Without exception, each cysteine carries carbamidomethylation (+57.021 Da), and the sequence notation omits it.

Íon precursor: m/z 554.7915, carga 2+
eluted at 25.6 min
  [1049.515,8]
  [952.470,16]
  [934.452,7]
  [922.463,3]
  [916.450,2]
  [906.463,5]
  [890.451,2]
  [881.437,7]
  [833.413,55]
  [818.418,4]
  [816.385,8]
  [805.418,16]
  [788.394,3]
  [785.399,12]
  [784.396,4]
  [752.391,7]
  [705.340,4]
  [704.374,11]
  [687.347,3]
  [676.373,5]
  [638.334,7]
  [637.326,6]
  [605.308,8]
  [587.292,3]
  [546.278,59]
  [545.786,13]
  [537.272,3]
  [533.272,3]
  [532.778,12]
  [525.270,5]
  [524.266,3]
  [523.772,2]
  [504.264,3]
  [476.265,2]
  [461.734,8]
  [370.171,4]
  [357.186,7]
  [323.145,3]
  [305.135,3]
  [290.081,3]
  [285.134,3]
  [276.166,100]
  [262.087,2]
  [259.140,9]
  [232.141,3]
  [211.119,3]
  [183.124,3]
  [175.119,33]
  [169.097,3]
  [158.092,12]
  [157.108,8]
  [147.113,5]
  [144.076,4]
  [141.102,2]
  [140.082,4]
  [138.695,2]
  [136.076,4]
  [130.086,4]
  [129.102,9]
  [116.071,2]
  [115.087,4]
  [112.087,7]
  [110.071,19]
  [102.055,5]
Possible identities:
* RAEFTVETR | 99%
Modified residues: none | Molecular formula: C47H77N15O16 | Precursor mass error: +1.1 ppm | Bond coverage: 8 of 8 | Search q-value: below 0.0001 | Source protein: Filamin-A (FLNA, P21333) | Protein positions: 301-309 | Protein's organism: Homo sapiens | Observed mass: 1107.568 Da | Residues the ladder does not order: none
Explained peaks:
  [1049.515,8] (?)
  [952.470,16] (y8)
  [934.452,7] (b8)
  [922.463,3] (?)
  [916.450,2] (b8-18)
  [906.463,5] (a8)
  [890.451,2] (?)
  [881.437,7] (y7)
  [833.413,55] (b7)
  [818.418,4] (?)
  [816.385,8] (b7-17)
  [805.418,16] (a7)
  [788.394,3] (?)
  [785.399,12] (?)
  [784.396,4] (?)
  [752.391,7] (y6)
  [705.340,4] (?)
  [704.374,11] (b6)
  [687.347,3] (b6-17)
  [676.373,5] (a6)
  [638.334,7] (?)
  [637.326,6] (?)
  [605.308,8] (b5)
  [587.292,3] (b5-18)
  [546.278,59] (prec-17^2+)
  [545.786,13] (prec-18^2+)
  [537.272,3] (?)
  [533.272,3] (?)
  [532.778,12] (?)
  [525.270,5] (?)
  [524.266,3] (?)
  [523.772,2] (?)
  [504.264,3] (b4)
  [476.265,2] (?)
  [461.734,8] (?)
  [370.171,4] (?)
  [357.186,7] (b3)
  [323.145,3] (?)
  [305.135,3] (?)
  [290.081,3] (?)
  [285.134,3] (?)
  [276.166,100] (y2)
  [262.087,2] (?)
  [259.140,9] (y2-17)
  [232.141,3] (?)
  [211.119,3] (b2-17)
  [183.124,3] (?)
  [175.119,33] (y1)
  [169.097,3] (?)
  [158.092,12] (y1-17)
  [157.108,8] (y1-18)
  [147.113,5] (?)
  [144.076,4] (?)
  [141.102,2] (?)
  [140.082,4] (?)
  [138.695,2] (?)
  [136.076,4] (?)
  [130.086,4] (?)
  [129.102,9] (?)
  [116.071,2] (?)
  [115.087,4] (?)
  [112.087,7] (immonium R-17)
  [110.071,19] (?)
  [102.055,5] (immonium E)

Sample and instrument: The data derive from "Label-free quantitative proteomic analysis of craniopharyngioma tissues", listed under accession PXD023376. Biological source: Homo sapiens. Sample details: material: tumor tissue; clinical group: adamantinomatous craniopharyngioma. The enzyme used for digestion was trypsin. Spectra were acquired by HCD fragmentation; the instrument was Q Exactive Plus.